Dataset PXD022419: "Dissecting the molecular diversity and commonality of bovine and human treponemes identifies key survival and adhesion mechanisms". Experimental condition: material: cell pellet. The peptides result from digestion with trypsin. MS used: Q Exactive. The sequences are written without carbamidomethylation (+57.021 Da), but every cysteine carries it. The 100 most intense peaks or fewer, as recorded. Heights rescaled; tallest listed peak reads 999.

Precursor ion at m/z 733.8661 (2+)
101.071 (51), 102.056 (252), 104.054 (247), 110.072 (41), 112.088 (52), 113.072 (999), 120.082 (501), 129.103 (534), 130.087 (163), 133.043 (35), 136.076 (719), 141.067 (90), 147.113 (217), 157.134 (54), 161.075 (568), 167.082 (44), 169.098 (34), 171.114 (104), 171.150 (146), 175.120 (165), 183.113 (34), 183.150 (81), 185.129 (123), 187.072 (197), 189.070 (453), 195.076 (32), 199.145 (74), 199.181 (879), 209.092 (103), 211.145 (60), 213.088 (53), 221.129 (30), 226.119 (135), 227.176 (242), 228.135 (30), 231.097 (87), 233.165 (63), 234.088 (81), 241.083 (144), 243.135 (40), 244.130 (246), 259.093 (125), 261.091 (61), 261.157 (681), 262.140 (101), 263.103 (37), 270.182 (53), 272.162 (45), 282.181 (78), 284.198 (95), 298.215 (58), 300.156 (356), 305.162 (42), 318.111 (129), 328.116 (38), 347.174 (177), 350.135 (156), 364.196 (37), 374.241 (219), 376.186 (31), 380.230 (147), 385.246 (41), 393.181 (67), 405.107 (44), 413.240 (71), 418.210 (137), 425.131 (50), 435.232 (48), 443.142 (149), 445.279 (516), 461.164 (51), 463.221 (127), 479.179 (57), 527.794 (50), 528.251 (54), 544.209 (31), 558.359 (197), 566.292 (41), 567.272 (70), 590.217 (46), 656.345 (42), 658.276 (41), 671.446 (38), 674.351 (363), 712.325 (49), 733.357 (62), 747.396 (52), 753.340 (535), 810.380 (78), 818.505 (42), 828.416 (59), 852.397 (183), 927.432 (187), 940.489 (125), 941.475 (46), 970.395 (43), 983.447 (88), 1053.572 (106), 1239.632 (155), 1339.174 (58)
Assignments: y1+ = 147.113, y2+ = 261.157, y3+ = 374.241, y4+ = 445.279, y5+ = 558.359, y6+ = 671.446, b2+ = 189.070, b3+ = 318.111, y1-H2O+ = 129.103, y1-NH3+ = 130.087, y2-NH3+ = 244.130, a2+ = 161.075, int(IIA) = 298.215, int(SDF) = 350.135, int(DFI) = 376.186, int(SDFI) = 463.221, int(ESDF) = 479.179, E immonium = 102.056, M immonium = 104.054, F immonium = 120.082
Proposed sequence: GMEESDFIIAINK, probability 99%
Molecular formula: C64H103N15O22S | Calculated monoisotopic mass: 1465.7123 Da | Precursor mass error: +3.7 ppm | Intensity explained: 36% | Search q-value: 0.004 | From protein: Electron transfer flavoprotein subunit alpha (etfA, A0A0B7GWC8) | Neutral mass: 1465.718 Da